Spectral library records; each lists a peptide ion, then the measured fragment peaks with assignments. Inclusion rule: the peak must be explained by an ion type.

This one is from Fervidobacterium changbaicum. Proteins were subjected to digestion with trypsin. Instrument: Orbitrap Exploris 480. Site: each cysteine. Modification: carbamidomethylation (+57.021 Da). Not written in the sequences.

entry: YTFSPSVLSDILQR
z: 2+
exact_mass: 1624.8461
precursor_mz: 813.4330
120.0807:69 (imm F), 136.0754:34 (imm Y), 175.1200:13 (y(1)), 185.0923:13 (internal SP), 201.1237:7 (internal LS), 207.1134:12 (internal FS-CO), 235.1079:13 (internal FS), 237.1234:20 (a(2)),
247.1080:22 (b(2)-H2O), 265.1183:19 (b(2)), 284.1619:6 (internal PSV), 394.1764:11 (b(3)-H2O), 499.2254:8 (b(4)), 529.3467:15 (y(4)), 564.3230:11 (y(10)++), 644.3730:8 (y(5)),
731.4039:22 (y(6)), 844.4844:36 (y(7)), 943.5707:6 (y(8)), 1030.5875:20 (y(9)), 1127.6381:100 (y(10)), 1210.6056:7 (b(11)), 1214.6737:36 (y(11)), 1361.7430:22 (y(12))
Probability correct: 99%